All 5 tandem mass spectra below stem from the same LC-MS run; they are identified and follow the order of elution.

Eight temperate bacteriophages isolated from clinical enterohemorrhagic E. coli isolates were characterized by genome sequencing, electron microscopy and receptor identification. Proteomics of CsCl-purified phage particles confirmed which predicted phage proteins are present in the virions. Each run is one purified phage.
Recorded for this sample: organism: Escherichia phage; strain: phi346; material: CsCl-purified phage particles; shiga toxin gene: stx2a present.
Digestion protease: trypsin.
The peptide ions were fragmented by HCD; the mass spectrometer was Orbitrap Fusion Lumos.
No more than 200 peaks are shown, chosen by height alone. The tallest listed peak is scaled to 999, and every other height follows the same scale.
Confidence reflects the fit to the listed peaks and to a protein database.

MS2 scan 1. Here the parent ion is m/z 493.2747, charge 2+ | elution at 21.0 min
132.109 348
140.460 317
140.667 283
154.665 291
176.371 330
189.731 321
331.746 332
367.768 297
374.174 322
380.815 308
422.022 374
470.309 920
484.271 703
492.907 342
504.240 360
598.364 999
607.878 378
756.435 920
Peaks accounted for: 470.309 [y4], 598.364 [y6 +GA], 756.435 [y8 +SA], 484.271 [prec-H2O(2+)]
Top hit: QTSAGAPVVR
ID confidence: good, 90%

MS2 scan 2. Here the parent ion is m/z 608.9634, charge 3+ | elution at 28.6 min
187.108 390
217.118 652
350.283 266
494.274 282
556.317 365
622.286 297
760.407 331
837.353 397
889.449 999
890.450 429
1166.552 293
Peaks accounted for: 837.353 [y8], 556.317 [b5], 760.407 [b7 +FG], 889.449 [b8 +E], 187.108 [internal-VS], 890.450 [b8 13C]
Top hit: RTQVAFGEVSESSADNK
ID confidence: good, 90%

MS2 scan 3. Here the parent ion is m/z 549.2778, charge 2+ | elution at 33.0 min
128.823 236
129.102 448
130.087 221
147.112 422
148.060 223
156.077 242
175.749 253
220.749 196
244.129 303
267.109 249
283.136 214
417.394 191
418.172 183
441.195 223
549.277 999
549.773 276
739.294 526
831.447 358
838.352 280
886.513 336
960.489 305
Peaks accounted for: 147.112 [y1 +K], 831.447 [y7], 960.489 [y8 +E], 267.109 [b2 +HE], 739.294 [b6], 838.352 [b7 +V], 129.102 [y1-H2O], 130.087 [y1-NH3], 549.277 [prec(2+)], 549.773 [prec(2+) 13C]
Top hit: HEELDDVLK
ID confidence: firm, 99%

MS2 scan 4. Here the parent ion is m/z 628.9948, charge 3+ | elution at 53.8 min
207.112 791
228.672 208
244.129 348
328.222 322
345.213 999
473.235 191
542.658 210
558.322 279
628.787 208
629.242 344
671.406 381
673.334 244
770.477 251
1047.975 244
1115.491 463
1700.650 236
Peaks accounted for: 345.213 [y3 +PTK], 558.322 [y5 +NV], 671.406 [y6 +L], 770.477 [y7 +V], 1115.491 [b10], 207.112 [a2]
Top hit: AYDSLHDLAEVLNVPTK
ID confidence: good, 90%

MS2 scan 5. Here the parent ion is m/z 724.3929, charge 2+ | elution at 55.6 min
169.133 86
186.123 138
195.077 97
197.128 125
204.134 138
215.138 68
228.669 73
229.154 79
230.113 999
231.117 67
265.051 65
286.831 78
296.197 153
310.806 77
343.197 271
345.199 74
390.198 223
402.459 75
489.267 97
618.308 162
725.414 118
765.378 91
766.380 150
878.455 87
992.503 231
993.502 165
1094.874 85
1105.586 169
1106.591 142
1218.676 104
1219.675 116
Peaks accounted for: 204.134 [y2 +GK], 390.198 [y4 +AD], 489.267 [y5 +V], 618.308 [y6 +E], 765.378 [y7 +F], 878.455 [y8 +L], 992.503 [y9 +N], 1105.586 [y10 +I], 1218.676 [y11 +L], 230.113 [b2 +TQ], 343.197 [b3 +L], 186.123 [y2-H2O], 231.117 [b2 13C], 993.502 [y9 13C], 1106.591 [y10 13C], 1219.675 [y11 13C]
Top hit: TQLINLFEVADGK
ID confidence: firm, 99%